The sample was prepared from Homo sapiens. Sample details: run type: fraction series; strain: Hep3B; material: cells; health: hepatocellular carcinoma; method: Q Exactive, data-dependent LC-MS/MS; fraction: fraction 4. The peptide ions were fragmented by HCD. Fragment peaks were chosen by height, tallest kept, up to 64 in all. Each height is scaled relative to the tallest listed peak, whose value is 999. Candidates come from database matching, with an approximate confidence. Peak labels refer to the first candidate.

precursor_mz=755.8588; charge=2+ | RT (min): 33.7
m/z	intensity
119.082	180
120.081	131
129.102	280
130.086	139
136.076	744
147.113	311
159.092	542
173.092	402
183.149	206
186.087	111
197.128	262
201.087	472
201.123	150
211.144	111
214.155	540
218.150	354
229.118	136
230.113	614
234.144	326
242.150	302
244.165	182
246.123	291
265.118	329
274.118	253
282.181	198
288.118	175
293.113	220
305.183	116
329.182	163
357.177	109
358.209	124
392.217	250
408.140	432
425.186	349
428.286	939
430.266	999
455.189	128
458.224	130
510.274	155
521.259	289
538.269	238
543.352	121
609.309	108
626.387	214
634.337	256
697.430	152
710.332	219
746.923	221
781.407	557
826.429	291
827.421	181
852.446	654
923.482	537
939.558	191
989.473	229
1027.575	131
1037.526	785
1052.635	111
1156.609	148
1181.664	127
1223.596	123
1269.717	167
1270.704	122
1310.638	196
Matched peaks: y1+ +K at 147.113; y2+ +A at 218.150; y3+ +S at 305.183; y4+ +S at 392.217; y5+ +E at 521.259; y6+ +L at 634.337; y7+ +F at 781.407; y8+ +A at 852.446; y9+ +A at 923.482; y10+ +N at 1037.526; y11+ +W at 1223.596; y12+ +S at 1310.638; b2+ +AE at 201.087; b3+ +S at 288.118; y1-H2O+ at 129.102; y1-NH3+ at 130.086; y2-NH3+ at 201.123; a2+ at 173.092; imm F at 120.081; imm W at 159.092
Peptide matches: {"AESWNAAFLESSAK": "near certain, 99%"}
Mods: none
Chemical formula: C67H99N17O23
Theoretical neutral mass: 1509.7100 Da
Mass error: -4.6 ppm
Intensity explained: 37%
Measured neutral mass: 1509.703 Da